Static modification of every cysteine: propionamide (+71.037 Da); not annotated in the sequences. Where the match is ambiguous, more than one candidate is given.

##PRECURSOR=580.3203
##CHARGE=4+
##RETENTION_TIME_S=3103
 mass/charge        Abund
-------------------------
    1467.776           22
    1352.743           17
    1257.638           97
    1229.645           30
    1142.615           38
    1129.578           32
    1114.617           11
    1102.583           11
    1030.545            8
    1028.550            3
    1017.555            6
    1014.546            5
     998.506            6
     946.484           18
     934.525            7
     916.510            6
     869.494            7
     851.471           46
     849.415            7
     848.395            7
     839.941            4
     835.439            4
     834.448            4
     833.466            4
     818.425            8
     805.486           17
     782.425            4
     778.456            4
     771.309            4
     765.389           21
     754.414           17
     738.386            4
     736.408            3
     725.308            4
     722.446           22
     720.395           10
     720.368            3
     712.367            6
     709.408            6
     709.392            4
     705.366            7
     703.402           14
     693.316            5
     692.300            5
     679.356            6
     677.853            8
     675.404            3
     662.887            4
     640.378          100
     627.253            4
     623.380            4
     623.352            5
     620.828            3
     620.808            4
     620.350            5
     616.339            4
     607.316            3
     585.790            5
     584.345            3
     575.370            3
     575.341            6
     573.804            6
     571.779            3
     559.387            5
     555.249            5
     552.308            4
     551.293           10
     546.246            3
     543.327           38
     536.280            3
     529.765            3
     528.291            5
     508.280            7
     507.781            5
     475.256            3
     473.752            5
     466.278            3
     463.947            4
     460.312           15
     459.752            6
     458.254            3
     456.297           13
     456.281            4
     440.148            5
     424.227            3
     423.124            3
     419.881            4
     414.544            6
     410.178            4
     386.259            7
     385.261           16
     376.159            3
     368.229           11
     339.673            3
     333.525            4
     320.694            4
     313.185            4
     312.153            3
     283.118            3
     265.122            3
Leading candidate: DPVQDHRPLAQPLPNPSAPLR
Assignment confidence: almost certain
Intensity explained: 50%
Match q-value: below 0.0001
Residues whose order the peaks leave open: D1-V3, Q4-D5, P8-L9, P19-R21
Identified fragments:
| m/z | ion |
|---|---|
| 312.153 | b3+ |
| 320.694 | y6++ |
| 368.229 | y3-NH3+ |
| 385.261 | y3+ |
| 419.881 | b11+++ |
| 456.297 | y4+ |
| 529.765 | b9++ |
| 543.327 | y5+ |
| 555.249 | b5+ |
| 620.808 | b11-NH3++ |
| 623.352 | y6-NH3+ |
| 640.378 | y6+ |
| 677.853 | b12++ |
| 692.300 | b6+ |
| 736.408 | y7-H2O+ |
| 754.414 | y7+ |
| 833.466 | y8-H2O+ |
| 834.448 | y8-NH3+ |
| 839.941 | b15++ |
| 848.395 | b7+ |
| 851.471 | y8+ |
| 1129.578 | b10+ |
| 1229.645 | a11+ |
| 1257.638 | b11+ |
| 1467.776 | b13+ |

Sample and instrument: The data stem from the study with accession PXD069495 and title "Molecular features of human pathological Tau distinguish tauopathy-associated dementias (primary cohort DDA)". Sample organism: Homo sapiens. Digestion: trypsin. The instrument used was timsTOF Pro.